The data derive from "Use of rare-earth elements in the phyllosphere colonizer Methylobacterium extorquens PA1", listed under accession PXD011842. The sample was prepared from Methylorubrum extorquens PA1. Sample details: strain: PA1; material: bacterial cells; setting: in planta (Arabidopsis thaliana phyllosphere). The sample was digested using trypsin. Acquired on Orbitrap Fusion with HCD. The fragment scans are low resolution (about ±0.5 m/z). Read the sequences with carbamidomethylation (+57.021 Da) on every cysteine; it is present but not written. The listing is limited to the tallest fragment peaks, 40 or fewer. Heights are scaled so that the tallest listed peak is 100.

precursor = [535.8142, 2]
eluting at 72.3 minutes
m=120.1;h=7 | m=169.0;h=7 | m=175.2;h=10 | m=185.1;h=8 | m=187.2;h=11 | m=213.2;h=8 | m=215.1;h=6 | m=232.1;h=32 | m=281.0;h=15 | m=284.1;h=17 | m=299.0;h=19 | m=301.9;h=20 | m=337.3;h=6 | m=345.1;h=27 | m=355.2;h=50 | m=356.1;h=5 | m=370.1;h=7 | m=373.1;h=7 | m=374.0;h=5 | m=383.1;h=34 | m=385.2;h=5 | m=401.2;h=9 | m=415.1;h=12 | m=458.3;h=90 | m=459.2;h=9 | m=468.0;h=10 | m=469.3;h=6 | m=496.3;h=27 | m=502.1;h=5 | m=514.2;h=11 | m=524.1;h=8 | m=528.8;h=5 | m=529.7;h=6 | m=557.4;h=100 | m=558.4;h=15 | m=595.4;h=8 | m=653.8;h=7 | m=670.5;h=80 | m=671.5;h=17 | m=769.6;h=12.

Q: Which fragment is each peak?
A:
  175.2 y1 +R
  232.1 y2 +G
  345.1 y3 +I
  458.3 y4 +L
  557.4 y5 +V
  670.5 y6 +L
  769.6 y7 +V
  187.2 b2 +EG
  401.2 b4 +DV
  514.2 b5 +L
  215.1 y2-NH3
  169.0 b2-H2O
  284.1 b3-H2O
  383.1 b4-H2O
  496.3 b5-H2O
  595.4 b6-H2O
  373.1 a4
  459.2 y4 iso1
  558.4 y5 iso1
  671.5 y6 iso1

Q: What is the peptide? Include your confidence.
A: EGDVLVLIGR (high, 99%)

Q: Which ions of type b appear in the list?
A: b2, b4 and b5.

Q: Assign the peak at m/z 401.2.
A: Ion: b4. m/z: 401.2. Corresponds to the first 4 residues (EGDV), charge 1+.